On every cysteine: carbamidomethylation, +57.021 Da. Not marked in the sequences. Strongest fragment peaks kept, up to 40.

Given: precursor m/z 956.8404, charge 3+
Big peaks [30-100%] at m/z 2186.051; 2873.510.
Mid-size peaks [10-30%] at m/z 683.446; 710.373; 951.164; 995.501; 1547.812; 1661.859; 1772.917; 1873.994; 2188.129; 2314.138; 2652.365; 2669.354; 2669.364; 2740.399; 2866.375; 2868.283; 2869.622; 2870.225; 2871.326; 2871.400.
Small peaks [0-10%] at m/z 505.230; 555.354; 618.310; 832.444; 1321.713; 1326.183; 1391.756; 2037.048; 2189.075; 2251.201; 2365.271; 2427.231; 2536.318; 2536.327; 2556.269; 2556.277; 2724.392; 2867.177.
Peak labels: 505.230 (y5), 618.310 (y6 +I), 832.444 (y8 +TI), 995.501 (y9 +Y), 1321.713 (y12 +NLV), 2186.051 (y20), 2314.138 (y21 +K), 2427.231 (y22 +L), 2556.277 (y23 +E), 2669.364 (y24 +I), 2740.399 (y25 +A), 555.354 (b5), 683.446 (b6 +K), 710.373 (b13(2+)), 1547.812 (b14 +Q), 1661.859 (b15 +N), 1873.994 (b17 +LV), 2037.048 (b18 +Y), 2251.201 (b20 +TI), 2536.327 (b23 +IGD), 1326.183 (b24(2+) +D), 2652.365 (y24-NH3), 951.164 (parent-NH3(3+))
Proposed peptide: KAIELKPDMANAHQNLVYTIIGDDAK
Posterior probability: 0.99
Mods: none | Formula: C126H206N34O40S | Mass error: +5.0 ppm | Matched intensity: 51% | Cleavages seen: 15 of 25 | Measured neutral mass: 2867.499 Da | Residues the ladder does not order: P7-H13, L16-V17, T19-I20, G22-D23, A25-K26

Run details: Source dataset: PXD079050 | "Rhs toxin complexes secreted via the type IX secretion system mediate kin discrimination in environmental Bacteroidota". The material is from Chryseobacterium nematophagum. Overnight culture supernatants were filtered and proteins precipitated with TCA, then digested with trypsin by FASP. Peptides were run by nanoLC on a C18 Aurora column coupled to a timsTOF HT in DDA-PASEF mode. Conditions of this sample: material: culture supernatant (secreted proteins); time: overnight culture; extract: TCA precipitation. Proteolytic enzyme: trypsin. Measured on timsTOF HT.